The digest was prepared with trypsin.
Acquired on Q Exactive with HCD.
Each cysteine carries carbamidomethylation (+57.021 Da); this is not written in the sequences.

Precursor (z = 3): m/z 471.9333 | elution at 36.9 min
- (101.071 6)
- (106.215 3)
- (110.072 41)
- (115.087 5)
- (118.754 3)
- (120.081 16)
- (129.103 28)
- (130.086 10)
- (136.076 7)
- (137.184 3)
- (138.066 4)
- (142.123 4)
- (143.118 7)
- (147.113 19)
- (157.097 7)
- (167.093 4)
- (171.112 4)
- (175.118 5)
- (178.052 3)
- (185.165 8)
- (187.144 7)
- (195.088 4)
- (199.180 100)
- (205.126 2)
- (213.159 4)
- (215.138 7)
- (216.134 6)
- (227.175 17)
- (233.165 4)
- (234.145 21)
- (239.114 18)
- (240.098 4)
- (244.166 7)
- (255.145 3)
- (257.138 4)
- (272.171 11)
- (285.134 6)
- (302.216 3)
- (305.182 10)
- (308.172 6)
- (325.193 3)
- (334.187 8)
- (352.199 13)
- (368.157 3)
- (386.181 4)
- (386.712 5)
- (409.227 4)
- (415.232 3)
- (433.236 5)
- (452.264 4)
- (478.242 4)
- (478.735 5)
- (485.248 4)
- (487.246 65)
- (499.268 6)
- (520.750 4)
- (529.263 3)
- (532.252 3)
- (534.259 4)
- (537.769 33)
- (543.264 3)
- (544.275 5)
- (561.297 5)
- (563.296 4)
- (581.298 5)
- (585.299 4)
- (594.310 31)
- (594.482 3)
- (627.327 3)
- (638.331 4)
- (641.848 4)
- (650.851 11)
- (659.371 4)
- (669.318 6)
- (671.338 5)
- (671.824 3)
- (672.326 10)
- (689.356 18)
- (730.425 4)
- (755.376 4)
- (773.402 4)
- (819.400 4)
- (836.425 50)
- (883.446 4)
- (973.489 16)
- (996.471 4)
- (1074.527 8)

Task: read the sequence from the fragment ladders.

The precursor appears at m/z 471.9333 with charge 3+; its neutral mass is 1412.778 Da.

y ions: C-terminus first, starting mass water plus a proton (19.018):
y1 147.113: +128.095 = K
y2 234.145: +87.032 = S
y3 305.182: +71.037 = A
y4 433.236: +128.054 = Q
y5 561.297: +128.061 = Q
y6 689.356: +128.059 = Q
y7 836.425: +147.069 = F
y8 973.489: +137.064 = H
y9 1074.527: +101.038 = T
What remains between the final y ion and the whole peptide (MH+)? 339.26 = a gap of unknown composition

Sequence with mass gaps: [339.26]THFQQQASK.

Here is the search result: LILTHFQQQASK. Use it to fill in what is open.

The gap of 339.26 is LIL, calculated 339.252.
Its calculated mass is 1412.778 Da, and the precursor gives 1412.778.

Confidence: almost certain
Peak annotations: Imm-Q = 101.071 | Imm-H = 110.072 | Imm-F = 120.081 | y1-18 = 129.103 | y1-17 = 130.086 | y1 = 147.113 | int(LT-28) = 187.144 | a2 = 199.180 | int(LT) = 215.138 | y2-18 = 216.134 | b2 = 227.175 | y2 = 234.145 | int(TH) = 239.114 | int(HF-28) = 257.138 | int(HF) = 285.134 | y3 = 305.182 | int(LTH-18) = 334.187 | int(LTH) = 352.199 | int(THF) = 386.181 | y4-18 = 415.232 | y4 = 433.236 | y8-18^2 = 478.242 | y8-17^2 = 478.735 | y8^2 = 487.246 | int(LTHF) = 499.268 | y9-17^2 = 529.263 | int(FQQQ) = 532.252 | y9^2 = 537.769 | y5-17 = 544.275 | y5 = 561.297 | y10-18^2 = 585.299 | y10^2 = 594.310 | y11-18^2 = 641.848 | y11^2 = 650.851 | y6-18 = 671.338 | y6-17 = 672.326 | y6 = 689.356 | y7-17 = 819.400 | y7 = 836.425 | y8 = 973.489 | y9 = 1074.527